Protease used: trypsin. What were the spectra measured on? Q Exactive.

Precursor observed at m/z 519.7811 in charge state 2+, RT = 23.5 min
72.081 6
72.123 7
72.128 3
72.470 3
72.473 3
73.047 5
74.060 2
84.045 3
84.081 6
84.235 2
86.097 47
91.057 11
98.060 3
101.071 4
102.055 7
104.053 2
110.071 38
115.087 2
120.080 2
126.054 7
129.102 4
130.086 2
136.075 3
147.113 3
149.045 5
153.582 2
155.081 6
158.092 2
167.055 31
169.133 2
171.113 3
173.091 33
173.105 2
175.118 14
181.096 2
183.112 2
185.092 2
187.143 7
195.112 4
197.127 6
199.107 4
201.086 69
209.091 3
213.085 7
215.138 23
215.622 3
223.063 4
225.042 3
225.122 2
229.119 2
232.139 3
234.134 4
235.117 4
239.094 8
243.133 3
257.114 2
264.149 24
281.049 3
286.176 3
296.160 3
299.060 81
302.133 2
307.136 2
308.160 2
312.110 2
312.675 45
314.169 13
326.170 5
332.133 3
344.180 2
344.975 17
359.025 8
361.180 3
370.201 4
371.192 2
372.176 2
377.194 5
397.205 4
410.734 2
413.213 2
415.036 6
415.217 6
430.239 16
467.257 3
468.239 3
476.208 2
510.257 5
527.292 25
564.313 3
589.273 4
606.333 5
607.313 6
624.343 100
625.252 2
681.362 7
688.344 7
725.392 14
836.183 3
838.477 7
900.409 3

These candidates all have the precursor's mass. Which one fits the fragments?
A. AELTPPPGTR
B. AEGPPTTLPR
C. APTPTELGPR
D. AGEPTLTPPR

The answer is A, AELTPPPGTR. Per candidate, the matched b and y ions number 11 for A, 3 for B, 2 for C and 1 for D.

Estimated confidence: high
Identified fragments: 74.06 -> imm T | 84.05 -> imm E-H2O | 86.10 -> imm L/I | 102.06 -> imm E | 155.08 -> internal PG | 158.09 -> y1-NH3 | 171.11 -> internal TP-CO | 173.09 -> a2 | 175.12 -> y1 | 181.10 -> internal TP-H2O | 187.14 -> internal LT-CO | 195.11 -> internal PP | 197.13 -> internal LT-H2O | 199.11 -> internal TP | 201.09 -> b2 | 215.14 -> internal LT | 225.12 -> internal EL-H2O | 243.13 -> internal EL | 264.15 -> y5 2+ | 286.18 -> a3 | 296.16 -> b3-H2O | 312.68 -> y6 2+ | 314.17 -> b3 | 326.17 -> internal ELT-H2O | 344.18 -> internal ELT | 397.21 -> b4-H2O | 410.73 -> y8-H2O 2+ | 413.21 -> y4-NH3 | 415.22 -> b4 | 430.24 -> y4 | 527.29 -> y5 | 606.33 -> y6-H2O | 607.31 -> y6-NH3 | 624.34 -> y6 | 725.39 -> y7 | 838.48 -> y8